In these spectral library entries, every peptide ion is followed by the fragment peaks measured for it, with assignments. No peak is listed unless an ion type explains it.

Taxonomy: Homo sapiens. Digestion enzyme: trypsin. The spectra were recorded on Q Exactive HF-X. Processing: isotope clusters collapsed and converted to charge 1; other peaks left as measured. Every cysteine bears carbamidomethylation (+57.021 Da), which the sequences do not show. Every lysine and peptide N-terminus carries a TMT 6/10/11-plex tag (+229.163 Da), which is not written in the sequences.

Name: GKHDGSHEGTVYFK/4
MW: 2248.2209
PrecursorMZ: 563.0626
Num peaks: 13
110.072 11 immonium H
136.076 100 immonium Y
230.171 28 cleaved tag
376.277 12 y1
523.346 10 y2
686.409 7 y3
896.537 6 b4
1040.592 8 b6
1149.656 18 a7
1177.651 8 b7
1306.694 4 b8
1363.716 8 b9
1446.752 14 b10-18
Match confidence: high, 99%

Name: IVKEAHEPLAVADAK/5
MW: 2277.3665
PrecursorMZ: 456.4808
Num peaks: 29
102.055 3 immonium E
110.071 17 immonium H
159.077 6 AD-28 internal
183.150 10 PL-28 internal
187.072 4 AD internal
211.145 7 PL internal
224.161 2 y2(2+)
230.171 32 cleaved tag
282.182 6 PLA internal
315.260 3 a1
343.255 10 b1
376.277 57 y1
447.314 28 y2
487.308 2 KE internal
544.331 4 y3-18
562.341 14 y3
615.367 3 y4-18
799.581 2 b3
928.625 13 b4
971.672 3 a5
999.662 34 b5
1108.726 18 a6
1136.722 49 b6
1237.770 19 a7
1265.764 100 b7
1362.817 89 b8
1447.907 19 a9
1475.902 26 b9
1546.938 15 b10
Match confidence: high, 99%

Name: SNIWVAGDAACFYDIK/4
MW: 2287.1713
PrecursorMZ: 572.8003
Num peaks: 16
120.081 100 immonium F
133.043 13 immonium C(cam)
136.076 29 immonium Y
159.092 34 immonium W
230.171 43 cleaved tag
244.093 9 AGD internal
294.182 6 y3-17(2+)
376.277 46 y1
431.246 15 b2
489.361 21 y2
516.335 15 a3
544.331 34 b3
604.388 15 y3
730.410 23 b4
767.453 9 y4
829.478 6 b5
Match confidence: high, 99%

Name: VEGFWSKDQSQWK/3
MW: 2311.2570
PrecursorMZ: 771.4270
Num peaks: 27
101.071 4 immonium Q
102.055 4 immonium E
120.081 12 immonium F
159.092 10 immonium W
230.171 100 cleaved tag
301.245 16 a1
329.240 17 b1
376.277 20 y1
430.288 3 a2
458.282 11 b2
515.304 6 b3
562.357 11 y2
634.378 6 a4
662.373 8 b4
690.416 3 y3
777.448 6 y4
848.452 3 b5
888.483 4 y5-17
905.508 7 y5
1020.533 3 y6
1407.771 18 b8
1464.827 4 y8
1535.830 3 b9
1622.864 2 b10
1650.907 3 y9
1750.924 5 b11
2312.270 50 p
Match confidence: high, 99%